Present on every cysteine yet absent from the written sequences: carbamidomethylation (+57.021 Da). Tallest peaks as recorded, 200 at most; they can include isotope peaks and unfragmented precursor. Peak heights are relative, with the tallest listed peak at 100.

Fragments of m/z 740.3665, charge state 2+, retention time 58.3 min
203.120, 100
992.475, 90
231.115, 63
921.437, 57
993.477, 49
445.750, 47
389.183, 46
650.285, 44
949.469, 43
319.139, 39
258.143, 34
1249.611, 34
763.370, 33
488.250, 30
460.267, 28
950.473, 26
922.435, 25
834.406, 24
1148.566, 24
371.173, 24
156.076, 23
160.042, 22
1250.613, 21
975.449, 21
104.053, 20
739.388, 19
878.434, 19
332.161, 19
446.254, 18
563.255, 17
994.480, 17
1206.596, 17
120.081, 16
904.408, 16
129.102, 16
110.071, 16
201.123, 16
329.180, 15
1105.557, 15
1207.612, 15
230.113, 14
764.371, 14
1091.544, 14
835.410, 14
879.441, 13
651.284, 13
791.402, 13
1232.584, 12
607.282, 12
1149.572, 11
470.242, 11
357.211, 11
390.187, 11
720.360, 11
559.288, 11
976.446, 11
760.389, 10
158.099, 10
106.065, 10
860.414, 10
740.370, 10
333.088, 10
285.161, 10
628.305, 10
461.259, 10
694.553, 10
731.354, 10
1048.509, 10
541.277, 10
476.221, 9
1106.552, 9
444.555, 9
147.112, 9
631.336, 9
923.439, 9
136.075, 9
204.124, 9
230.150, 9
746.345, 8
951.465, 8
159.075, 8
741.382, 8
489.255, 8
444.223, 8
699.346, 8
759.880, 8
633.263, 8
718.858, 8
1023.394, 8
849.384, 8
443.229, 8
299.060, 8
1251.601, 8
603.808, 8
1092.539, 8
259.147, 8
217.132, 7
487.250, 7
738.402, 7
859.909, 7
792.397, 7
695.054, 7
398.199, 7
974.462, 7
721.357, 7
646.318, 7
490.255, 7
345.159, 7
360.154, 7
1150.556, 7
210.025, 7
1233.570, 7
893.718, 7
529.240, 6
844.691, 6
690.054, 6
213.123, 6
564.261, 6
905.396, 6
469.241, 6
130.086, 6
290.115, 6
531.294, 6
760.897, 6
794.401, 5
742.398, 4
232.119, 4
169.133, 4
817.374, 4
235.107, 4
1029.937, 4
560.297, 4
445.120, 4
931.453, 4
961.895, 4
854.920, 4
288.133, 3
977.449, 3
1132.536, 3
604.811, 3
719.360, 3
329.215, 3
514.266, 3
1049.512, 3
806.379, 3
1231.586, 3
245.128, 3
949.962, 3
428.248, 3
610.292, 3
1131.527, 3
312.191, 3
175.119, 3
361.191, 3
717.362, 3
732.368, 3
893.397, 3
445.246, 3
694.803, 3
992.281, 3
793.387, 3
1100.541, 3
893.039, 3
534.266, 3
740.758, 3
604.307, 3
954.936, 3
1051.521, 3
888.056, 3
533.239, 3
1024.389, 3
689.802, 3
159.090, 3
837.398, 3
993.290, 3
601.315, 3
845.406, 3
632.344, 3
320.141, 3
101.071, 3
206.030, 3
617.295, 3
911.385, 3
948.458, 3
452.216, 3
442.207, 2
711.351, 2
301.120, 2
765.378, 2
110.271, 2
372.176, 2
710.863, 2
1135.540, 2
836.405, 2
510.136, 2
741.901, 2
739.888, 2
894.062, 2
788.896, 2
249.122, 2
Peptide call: MVTGVASALSSR[+0.9840]YH
Certainty: high
Also possible: -
Modified residues: citrullination on R12; Formula: C63H102N18O21S; Monoisotopic mass: 1478.7188 Da; Explained intensity: 57%; Backbone bonds with an ion: 12 of 13; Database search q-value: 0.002; Source protein: Hemoglobin subunit gamma-2 (HBG2, P69892); Location: 134-147; Order not shown by the fragments: M1-V2
What each peak is: immonium M (104.05) | immonium H (110.07) | immonium Y (136.08) | y1 (156.08) | internal TG (159.08) | internal VT (201.12) | a2 (203.12) | a2 isotope (204.12) | internal ASA (230.11) | b2 (231.12) | b2 isotope (232.12) | internal VTG (258.14) | internal VTG isotope (259.15) | y2 (319.14) | y2 isotope (320.14) | internal TGVA (329.18) | b3 (332.16) | internal VTGV (357.21) | a4 (361.19) | b4-H2O (371.17) | b4-H2O isotope (372.18) | b4 (389.18) | b4 isotope (390.19) | y8-H2O++ (452.22) | b5-H2O (470.24) | y3 (476.22) | b5 (488.25) | b5 isotope (489.26) | a6 (531.29) | b6-H2O (541.28) | b6 (559.29) | y4 (563.26) | y4 isotope (564.26) | b7-H2O (628.31) | y5-NH3 (633.26) | b7 (646.32) | y5 (650.29) | y5 isotope (651.28) | b8-H2O (699.35) | b8 (717.36) | prec-H2O++ (731.35) | y6-NH3 (746.35) | y6 (763.37) | y6 isotope (764.37) | y6 2nd isotope (765.38) | y7-NH3 (817.37) | y7 (834.41) | y7 isotope (835.41) | y7 2nd isotope (836.41) | y8-NH3 (904.41) | y8 (921.44) | y8 isotope (922.44) | y8 2nd isotope (923.44) | y9-H2O (974.46) | y9-NH3 (975.45) | y9-NH3 isotope (976.45) | y9-NH3 2nd isotope (977.45) | y9 (992.48) | y9 isotope (993.48) | y9 2nd isotope (994.48) | y10 (1091.54) | y10 isotope (1092.54) | y11-NH3 (1131.53) | y11-NH3 isotope (1132.54) | y11 (1148.57) | y11 isotope (1149.57) | y12-NH3 (1232.58) | y12 (1249.61) | y12 isotope (1250.61)

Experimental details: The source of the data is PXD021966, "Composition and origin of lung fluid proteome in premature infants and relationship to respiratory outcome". In terms of species, the sample is from Homo sapiens. Recorded for this sample: material: tracheal aspirate; clinical group: intubated premature infant with lung injury. For digestion, trypsin was used. The fragmentation method was HCD, and the measurements were made on Q Exactive.